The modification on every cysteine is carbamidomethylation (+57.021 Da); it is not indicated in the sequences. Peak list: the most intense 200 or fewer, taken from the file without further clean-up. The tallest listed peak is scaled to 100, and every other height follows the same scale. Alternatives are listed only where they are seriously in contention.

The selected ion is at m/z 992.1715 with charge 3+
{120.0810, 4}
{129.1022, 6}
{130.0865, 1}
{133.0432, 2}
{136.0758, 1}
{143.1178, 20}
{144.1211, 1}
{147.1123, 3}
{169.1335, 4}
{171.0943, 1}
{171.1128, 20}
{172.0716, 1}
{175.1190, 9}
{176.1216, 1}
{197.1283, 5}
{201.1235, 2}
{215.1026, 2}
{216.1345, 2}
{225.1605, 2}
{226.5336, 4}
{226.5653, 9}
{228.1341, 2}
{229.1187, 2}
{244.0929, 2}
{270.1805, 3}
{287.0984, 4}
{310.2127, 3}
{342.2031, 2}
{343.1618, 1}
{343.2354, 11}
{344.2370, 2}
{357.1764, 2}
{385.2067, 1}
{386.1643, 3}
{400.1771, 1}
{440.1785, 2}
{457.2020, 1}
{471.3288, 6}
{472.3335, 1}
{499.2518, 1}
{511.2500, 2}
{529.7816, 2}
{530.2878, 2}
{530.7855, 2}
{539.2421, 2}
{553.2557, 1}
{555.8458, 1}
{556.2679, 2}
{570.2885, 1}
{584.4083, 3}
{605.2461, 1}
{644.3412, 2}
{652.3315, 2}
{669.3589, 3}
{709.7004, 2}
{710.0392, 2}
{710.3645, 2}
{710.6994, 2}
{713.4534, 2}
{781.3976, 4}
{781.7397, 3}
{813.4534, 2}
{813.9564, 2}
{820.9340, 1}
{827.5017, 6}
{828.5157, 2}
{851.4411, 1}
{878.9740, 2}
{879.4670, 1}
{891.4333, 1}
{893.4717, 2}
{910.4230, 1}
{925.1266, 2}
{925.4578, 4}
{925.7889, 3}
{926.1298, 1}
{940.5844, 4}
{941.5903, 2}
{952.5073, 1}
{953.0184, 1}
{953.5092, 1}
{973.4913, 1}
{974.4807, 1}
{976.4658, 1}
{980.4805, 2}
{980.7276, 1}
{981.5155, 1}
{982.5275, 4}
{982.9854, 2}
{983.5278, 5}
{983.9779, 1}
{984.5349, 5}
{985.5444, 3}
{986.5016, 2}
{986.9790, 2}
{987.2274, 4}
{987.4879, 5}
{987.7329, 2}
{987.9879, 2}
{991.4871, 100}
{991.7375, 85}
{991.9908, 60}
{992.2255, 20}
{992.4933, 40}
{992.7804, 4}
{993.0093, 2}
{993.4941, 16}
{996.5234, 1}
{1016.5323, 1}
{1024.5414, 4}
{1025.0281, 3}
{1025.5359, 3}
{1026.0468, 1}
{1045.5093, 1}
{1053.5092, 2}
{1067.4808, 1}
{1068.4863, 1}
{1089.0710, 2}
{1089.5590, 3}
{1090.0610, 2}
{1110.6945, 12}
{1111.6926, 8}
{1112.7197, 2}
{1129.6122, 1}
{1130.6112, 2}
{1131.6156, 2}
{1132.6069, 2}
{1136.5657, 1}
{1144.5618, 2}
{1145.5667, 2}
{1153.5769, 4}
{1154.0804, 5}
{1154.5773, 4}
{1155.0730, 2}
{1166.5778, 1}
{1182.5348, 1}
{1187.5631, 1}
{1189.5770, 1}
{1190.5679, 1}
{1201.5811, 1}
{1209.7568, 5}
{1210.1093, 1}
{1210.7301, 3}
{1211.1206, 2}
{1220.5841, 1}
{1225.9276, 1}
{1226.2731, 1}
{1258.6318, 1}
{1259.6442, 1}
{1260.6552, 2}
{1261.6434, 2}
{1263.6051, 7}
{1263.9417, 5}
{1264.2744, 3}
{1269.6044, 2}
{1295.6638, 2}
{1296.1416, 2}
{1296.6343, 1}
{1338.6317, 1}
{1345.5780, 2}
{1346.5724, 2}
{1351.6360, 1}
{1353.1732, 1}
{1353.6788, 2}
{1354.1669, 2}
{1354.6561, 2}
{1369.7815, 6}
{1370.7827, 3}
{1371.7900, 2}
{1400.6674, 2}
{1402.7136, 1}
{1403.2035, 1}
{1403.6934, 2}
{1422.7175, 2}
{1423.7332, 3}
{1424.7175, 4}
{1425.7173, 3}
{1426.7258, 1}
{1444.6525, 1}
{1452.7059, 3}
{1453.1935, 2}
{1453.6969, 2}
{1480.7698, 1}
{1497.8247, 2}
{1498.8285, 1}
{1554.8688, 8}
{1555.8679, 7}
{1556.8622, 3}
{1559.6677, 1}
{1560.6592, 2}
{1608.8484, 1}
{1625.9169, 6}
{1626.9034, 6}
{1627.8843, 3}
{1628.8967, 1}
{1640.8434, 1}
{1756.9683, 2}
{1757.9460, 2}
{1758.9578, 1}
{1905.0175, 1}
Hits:
* AVVDGNIEEGSFMAGQCVGLINEIKPVK - very high
Modified residues: only the fixed ones; Theoretical neutral mass: 2973.4940 Da; Share of listed intensity explained: 29%; Backbone bonds with an ion: 22 of 27; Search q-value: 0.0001; Protein's organism: Fervidobacterium pennivorans; Neutral mass: 2973.493 Da
Fragment annotation: 143.12 a2, 171.11 b2, 1110.69 y10, 343.24 y3, 1111.69 y10 isotope, 1554.87 y14, 1555.87 y14 isotope, 827.50 y7, 129.10 y1-H2O, 1625.92 y15, 1369.78 y12, 471.33 y4, 1154.08 y21++ isotope, 197.13 int PV, 1209.76 y11, 1153.58 y21++, 940.58 y8, 120.08 immonium F, 1154.58 y21++ 2nd isotope, 287.10 int DGN, 169.13 int PV-CO, 1024.54 y19++, 147.11 y1, 1370.78 y12 isotope, 1556.86 y14 2nd isotope, 270.18 b3, 386.16 int VDGN, 584.41 y5, 669.36 b7, 556.27 b6, 1353.68 y25++ isotope, 1155.07 y21++ 3rd isotope, 1089.07 y20++, 941.59 y8 isotope, 1756.97 y16, 539.24 b6-NH3, 652.33 b7-NH3, 244.09 int NE, 878.97 y16++, 215.10 int VD, 1144.56 y21-H2O++, 1403.69 y26++ 2nd isotope, 357.18 int NIE, 713.45 y6, 344.24 y3 isotope, 1295.66 y24++, 1497.82 y13, 813.96 y15++ isotope, 1371.79 y12 2nd isotope, 133.04 immonium C(cam), 986.50 precursor-NH3+++, 813.45 y15++, 228.13 int NI, 952.51 y17++, 1498.83 y13 isotope, 172.07 int GN, 1353.17 y25++, 1210.11 y22++, 1403.20 y26++ isotope, 1258.63 y23-NH3++, 144.12 a2 isotope, 472.33 y4 isotope, 555.85 y10++, 130.09 y1-NH3, 385.21 b4, 1608.85 y15-NH3, 910.42 b9-NH3, 1402.71 y26++

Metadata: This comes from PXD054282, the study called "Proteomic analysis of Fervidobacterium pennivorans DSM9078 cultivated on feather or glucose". Biological source: Fervidobacterium pennivorans DSM 9078. Experimental condition: strain: DSM 9078; genome: CP003260. Cleaved with trypsin. Mass spectrometer: Orbitrap Exploris 480.